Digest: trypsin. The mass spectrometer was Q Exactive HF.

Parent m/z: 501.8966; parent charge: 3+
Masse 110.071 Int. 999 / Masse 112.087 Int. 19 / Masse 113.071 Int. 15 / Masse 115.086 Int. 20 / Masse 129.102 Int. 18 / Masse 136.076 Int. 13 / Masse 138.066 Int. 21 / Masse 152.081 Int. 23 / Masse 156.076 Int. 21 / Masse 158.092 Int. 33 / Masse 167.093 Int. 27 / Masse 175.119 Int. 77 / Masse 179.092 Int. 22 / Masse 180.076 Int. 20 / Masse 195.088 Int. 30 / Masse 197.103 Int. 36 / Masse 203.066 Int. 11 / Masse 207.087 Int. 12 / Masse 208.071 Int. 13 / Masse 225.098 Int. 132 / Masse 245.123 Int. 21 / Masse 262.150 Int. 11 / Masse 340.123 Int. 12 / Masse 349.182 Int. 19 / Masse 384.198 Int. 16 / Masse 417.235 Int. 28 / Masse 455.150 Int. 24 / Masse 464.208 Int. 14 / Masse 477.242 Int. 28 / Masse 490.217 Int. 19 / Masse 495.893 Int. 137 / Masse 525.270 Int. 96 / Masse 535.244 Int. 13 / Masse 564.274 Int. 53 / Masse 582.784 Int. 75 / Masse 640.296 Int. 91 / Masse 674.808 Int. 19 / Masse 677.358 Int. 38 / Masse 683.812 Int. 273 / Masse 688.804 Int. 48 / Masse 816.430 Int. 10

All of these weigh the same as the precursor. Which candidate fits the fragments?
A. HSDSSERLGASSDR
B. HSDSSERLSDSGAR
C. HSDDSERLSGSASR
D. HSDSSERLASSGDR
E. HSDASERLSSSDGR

Option C, HSDDSERLSGSASR.

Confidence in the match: secure
Fragment matches: {"175.119": "y1", "262.150": "y2", "477.242": "y5", "564.274": "y6", "677.358": "y7", "417.235": "y8++", "525.270": "y10++", "582.784": "y11++", "640.296": "y12++", "683.812": "y13++", "225.098": "b2", "340.123": "b3", "455.150": "b4", "158.092": "y1-NH3", "245.123": "y2-NH3", "816.430": "y8-NH3", "674.808": "y13-H2O++", "207.087": "b2-H2O", "197.103": "a2", "495.893": "prec-H2O+++", "203.066": "internal SD", "110.071": "H immonium", "112.087": "R-NH3 immonium"}